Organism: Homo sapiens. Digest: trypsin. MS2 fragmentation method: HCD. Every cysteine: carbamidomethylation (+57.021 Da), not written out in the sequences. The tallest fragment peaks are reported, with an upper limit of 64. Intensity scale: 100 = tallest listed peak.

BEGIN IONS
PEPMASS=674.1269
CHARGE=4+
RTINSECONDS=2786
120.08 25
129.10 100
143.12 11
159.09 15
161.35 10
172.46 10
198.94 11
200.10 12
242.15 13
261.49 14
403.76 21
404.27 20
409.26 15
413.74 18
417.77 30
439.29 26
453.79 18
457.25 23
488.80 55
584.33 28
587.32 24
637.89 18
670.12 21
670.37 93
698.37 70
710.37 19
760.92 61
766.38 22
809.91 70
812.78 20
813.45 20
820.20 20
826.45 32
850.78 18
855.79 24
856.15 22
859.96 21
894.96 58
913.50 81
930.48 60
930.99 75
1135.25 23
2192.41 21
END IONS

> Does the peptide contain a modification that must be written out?
Modifications to report: none.

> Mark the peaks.
120.08 imm F; 200.10 int AQ; 242.15 int VAA; 409.26 b7-NH3^2+; 417.77 b7^2+; 457.25 y7^2+; 488.80 b9^2+; 584.33 y4; 587.32 y9^2+; 637.89 b12^2+; 698.37 y5; 710.37 y11^2+; 760.92 b14^2+; 809.91 y13^2+; 812.78 y21^3+; 826.45 y6; 855.79 y22^3+; 894.96 y15^2+; 913.50 y7; 930.48 y16^2+; 930.99 y16^2+ isotope

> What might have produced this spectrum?
1. KEVKIHVAAVAQMDFISKNFVYR, probability 99%